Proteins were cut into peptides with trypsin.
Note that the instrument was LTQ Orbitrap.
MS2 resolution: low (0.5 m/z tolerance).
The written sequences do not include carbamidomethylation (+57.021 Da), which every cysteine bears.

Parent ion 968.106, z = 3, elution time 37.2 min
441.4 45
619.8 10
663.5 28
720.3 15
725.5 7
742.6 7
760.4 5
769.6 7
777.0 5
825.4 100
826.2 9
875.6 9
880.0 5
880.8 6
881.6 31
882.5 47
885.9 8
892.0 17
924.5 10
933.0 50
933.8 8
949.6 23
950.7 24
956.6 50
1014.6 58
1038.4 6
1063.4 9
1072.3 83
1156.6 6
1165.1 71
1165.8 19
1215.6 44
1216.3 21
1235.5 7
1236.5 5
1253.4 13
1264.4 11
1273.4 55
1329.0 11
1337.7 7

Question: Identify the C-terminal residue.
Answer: That is arginine (R).

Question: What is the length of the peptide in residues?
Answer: Residue count: 26.

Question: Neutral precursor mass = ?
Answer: With 1.00728 as the proton mass, (m/z − 1.00728) × 3 = 2901.296 Da.

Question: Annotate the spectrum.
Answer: y8 881.6 | y8++ 441.4 | y12++ 619.8 | y13++ 663.5 | y14++ 720.3 | y16++ 825.4 | y17++ 882.5 | y18++ 933.0 | y19++ 1014.6 | y20++ 1072.3 | y21++ 1165.1 | y22++ 1215.6 | y23++ 1273.4 | y24+++ 892.0 | b6 760.4 | b8 1038.4 | b10 1253.4 | y23-H2O++ 1264.4 | b10-H2O 1235.5 | y20-H2O++ or y20-NH3++ 1063.4

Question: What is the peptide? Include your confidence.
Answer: {"NDQDTWDYTNPNLSGQGDPGSNPNK(+6.02)R(+6.02)": "99%"}

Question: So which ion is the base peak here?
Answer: The ion observed at m/z 825.4 is y16++. It represents the last 16 residues (PNLSGQGDPGSNPNKR), charge 2+.